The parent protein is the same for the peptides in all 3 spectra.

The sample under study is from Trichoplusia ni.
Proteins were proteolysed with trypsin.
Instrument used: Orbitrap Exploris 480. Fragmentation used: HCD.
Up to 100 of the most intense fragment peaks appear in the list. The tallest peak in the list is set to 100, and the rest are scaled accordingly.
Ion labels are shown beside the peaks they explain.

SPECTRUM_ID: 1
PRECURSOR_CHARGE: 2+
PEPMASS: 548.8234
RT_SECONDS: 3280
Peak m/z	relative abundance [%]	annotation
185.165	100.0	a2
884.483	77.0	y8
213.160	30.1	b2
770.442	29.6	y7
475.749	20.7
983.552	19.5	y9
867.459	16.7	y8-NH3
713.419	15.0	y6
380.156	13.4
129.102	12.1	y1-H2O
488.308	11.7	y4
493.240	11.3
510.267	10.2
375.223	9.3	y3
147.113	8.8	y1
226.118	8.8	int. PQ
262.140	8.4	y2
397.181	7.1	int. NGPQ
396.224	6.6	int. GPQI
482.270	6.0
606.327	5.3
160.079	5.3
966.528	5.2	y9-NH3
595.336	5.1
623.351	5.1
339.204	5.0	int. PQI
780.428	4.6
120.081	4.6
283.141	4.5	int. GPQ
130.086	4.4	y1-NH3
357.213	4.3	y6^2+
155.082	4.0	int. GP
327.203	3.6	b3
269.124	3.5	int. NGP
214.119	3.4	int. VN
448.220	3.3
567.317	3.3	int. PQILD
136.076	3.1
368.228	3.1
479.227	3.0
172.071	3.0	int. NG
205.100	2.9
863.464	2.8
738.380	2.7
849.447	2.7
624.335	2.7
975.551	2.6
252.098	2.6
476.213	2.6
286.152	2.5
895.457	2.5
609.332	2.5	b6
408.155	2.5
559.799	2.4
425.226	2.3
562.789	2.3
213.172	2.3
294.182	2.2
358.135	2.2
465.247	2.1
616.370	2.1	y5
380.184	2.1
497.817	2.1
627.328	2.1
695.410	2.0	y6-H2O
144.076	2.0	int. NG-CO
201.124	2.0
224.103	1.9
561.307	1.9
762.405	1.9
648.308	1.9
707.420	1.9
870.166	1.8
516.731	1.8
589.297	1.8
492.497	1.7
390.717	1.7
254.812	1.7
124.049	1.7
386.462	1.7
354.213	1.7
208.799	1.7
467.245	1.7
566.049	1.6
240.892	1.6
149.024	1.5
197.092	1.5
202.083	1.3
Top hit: IVNGPQILDK
Est. probability: 0.99
Alternative assignments: none in contention

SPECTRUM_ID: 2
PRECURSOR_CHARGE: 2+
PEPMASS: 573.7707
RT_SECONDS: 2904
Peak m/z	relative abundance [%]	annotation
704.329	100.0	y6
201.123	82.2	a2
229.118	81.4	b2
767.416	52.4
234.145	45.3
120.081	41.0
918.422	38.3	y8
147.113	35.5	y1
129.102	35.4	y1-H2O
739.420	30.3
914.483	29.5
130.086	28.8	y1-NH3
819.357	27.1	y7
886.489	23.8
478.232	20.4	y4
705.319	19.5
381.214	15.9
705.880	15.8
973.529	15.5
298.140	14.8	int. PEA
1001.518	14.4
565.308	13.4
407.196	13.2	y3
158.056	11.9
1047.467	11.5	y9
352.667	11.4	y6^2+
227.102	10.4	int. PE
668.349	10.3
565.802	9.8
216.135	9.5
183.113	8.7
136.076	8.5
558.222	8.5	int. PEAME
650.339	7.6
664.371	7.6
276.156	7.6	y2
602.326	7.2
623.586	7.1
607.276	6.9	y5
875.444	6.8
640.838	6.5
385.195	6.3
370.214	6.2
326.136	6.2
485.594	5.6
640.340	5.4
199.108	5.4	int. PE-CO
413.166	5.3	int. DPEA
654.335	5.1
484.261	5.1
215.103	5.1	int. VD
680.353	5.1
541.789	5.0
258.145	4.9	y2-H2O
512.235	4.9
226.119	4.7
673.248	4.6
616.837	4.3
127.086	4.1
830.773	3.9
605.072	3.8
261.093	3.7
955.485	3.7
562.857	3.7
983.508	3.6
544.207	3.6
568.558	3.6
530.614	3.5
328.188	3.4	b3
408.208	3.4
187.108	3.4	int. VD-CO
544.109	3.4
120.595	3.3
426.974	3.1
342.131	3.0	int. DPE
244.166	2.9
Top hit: VEVDPEAMEK
Est. probability: 0.99
Alternative assignments: none in contention

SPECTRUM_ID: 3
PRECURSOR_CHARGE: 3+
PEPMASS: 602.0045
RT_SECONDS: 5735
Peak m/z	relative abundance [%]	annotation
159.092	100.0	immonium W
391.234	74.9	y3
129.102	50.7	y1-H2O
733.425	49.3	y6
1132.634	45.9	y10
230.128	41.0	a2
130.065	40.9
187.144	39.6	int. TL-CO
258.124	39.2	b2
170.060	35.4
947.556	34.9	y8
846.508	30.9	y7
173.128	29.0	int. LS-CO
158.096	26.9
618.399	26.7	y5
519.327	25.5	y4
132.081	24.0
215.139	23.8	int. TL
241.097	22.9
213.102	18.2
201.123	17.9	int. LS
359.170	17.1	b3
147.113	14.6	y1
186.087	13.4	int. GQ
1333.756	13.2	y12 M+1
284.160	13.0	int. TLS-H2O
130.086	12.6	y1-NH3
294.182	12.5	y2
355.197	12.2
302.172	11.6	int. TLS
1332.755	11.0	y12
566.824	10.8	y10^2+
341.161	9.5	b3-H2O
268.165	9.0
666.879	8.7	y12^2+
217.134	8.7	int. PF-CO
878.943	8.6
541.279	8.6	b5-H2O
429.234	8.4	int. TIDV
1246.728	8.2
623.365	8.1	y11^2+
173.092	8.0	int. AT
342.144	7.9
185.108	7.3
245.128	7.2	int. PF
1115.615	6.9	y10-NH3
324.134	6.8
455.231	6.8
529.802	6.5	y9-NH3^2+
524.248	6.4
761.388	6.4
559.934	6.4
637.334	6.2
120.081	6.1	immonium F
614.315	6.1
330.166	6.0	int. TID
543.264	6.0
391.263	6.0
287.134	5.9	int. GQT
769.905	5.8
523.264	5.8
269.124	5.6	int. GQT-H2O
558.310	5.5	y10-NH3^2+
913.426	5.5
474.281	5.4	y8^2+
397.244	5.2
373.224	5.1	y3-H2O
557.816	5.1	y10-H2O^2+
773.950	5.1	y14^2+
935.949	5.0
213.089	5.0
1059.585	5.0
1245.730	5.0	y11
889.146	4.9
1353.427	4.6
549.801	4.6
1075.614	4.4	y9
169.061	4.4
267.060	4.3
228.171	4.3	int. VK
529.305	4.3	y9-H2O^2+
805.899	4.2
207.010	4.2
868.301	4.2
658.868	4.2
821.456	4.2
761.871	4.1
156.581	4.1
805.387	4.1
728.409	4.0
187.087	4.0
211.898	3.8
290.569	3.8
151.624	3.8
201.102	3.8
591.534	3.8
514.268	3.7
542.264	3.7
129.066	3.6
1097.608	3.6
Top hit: WATLSIGQTIDVKPFK
Est. probability: 0.99
Alternative assignments: none in contention

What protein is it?
Vesicle-fusing ATPase (LOC113502529, A0A7E5WHV4).

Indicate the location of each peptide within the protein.
WATLSIGQTIDVKPFK (70-85), IVNGPQILDK (284-293), VEVDPEAMEK (463-472).

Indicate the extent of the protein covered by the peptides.
Coverage = 36/746 residues = 5%.